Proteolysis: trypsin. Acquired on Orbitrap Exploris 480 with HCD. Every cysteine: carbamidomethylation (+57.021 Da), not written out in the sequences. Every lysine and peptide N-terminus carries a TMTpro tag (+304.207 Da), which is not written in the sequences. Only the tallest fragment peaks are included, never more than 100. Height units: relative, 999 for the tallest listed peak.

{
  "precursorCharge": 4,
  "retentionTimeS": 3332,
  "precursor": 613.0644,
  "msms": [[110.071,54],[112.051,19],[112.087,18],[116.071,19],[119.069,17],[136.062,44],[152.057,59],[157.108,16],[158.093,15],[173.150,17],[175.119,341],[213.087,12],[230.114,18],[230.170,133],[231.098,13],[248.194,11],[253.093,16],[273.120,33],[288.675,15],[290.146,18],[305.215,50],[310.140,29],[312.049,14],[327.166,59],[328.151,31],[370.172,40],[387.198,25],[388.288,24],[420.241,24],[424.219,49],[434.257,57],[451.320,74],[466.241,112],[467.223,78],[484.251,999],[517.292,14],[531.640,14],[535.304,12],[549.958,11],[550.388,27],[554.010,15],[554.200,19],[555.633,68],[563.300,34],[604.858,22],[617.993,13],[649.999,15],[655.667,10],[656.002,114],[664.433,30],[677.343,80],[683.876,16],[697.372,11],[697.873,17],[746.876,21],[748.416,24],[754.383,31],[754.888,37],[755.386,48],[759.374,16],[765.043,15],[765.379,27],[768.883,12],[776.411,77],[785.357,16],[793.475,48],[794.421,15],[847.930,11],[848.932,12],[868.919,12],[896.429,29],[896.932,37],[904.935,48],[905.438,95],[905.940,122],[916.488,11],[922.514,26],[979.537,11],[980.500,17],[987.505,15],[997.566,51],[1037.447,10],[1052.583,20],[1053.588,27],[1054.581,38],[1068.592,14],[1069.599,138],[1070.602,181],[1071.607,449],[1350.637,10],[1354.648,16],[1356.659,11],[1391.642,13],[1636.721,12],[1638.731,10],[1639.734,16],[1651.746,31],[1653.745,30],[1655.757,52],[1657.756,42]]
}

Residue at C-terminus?
Arginine (R).

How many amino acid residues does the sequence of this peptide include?
Number of residues: 15.

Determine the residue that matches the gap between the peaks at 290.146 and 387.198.
The interval measures 97.052 and matches proline (P), residue mass 97.053.

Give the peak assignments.
H immonium (110.071) | R-NH3 immonium (112.087) | y1-H2O (157.108) | y1-NH3 (158.093) | y1 (175.119) | internal DP (213.087) | internal TE (231.098) | internal HD (253.093) | y2-NH3 (273.120) | b2^2 (288.675) | y2 (290.146) | tag ion (305.215) | internal DPP (310.140) | y3-NH3 (370.172) | y3 (387.198) | b1 (420.241) | y4-H2O (466.241) | y4-NH3 (467.223) | y4 (484.251) | b8^3 (517.292) | internal HDWD (554.200) | b9^3 (555.633) | b11^3 (656.002) | y14^3 (677.343) | y6 (785.357) | b6 (980.500) | y8 (1037.447)

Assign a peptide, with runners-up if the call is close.
DRSSTEKHDWDPPDR
Probability correct: 0.99

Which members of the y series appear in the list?
y1, y2, y3, y4, y6, y8 and y14.